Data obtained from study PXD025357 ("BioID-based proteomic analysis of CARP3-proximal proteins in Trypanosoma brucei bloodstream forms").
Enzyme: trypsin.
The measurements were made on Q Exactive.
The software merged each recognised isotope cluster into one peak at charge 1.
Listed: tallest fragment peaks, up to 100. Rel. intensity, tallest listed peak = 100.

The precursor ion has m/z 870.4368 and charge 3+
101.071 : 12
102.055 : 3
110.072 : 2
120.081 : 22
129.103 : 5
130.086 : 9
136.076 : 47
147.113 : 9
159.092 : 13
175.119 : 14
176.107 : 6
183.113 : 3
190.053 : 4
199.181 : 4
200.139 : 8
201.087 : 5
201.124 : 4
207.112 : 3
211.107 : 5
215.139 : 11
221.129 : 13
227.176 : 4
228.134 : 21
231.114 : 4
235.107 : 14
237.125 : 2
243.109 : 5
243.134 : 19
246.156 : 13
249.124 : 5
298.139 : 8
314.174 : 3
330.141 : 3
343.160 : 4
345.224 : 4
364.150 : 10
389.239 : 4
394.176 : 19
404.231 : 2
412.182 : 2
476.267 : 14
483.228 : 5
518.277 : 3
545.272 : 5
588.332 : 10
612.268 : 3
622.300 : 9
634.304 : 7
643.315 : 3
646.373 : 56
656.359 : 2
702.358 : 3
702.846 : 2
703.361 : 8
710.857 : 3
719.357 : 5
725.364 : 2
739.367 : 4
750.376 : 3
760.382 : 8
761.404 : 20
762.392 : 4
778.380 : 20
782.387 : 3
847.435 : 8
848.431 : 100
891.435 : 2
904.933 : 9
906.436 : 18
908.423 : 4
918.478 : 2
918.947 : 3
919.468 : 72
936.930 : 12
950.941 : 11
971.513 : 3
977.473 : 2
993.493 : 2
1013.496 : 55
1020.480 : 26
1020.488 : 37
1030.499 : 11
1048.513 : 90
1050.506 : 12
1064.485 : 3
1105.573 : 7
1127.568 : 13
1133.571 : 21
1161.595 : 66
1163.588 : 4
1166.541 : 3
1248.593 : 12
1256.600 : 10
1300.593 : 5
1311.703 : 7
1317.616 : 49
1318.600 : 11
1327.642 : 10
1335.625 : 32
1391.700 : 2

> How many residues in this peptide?
24 amino acid residues.

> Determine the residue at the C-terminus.
Arginine, i.e. R.

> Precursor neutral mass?
M = (m/z − 1.00728) × 3 = 2608.289 Da.

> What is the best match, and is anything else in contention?
IENHQGVQNIDSIIEASN[+0.9840]GIMVAR (0.99)

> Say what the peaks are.
848.431 y8, 1048.513 y10, 919.468 y9, 1161.595 y11, 646.373 y6, 1317.616 b12-H2O, 1020.488 b9, 1335.625 b12, 228.134 int VQ, 1133.571 b10, 778.380 b7, 761.404 y7, 243.134 b2, 906.436 b8, 175.119 y1, 476.267 y4, 246.156 y2, 1248.593 b11, 101.071 imm(Q), 1030.499 y10-H2O, 1318.600 b12-NH3, 215.139 a2, 622.300 b5, 760.382 b7-H2O, 200.139 int VQ-CO, 1105.573 a10, 201.087 int EA, 243.109 int QN, 227.176 int II, 345.224 y3, 199.181 int II-CO, 201.124 int SI, 343.160 int NID, 102.055 imm(E), 314.174 int IEA, 183.113 int SI-H2O, 110.072 imm(H)

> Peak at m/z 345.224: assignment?
The ion y3 accounts for m/z 345.224: the last 3 residues (VAR), charge 1+.

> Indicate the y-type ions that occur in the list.
y1, y2, y3, y4, y6, y7, y8, y9, y10 and y11.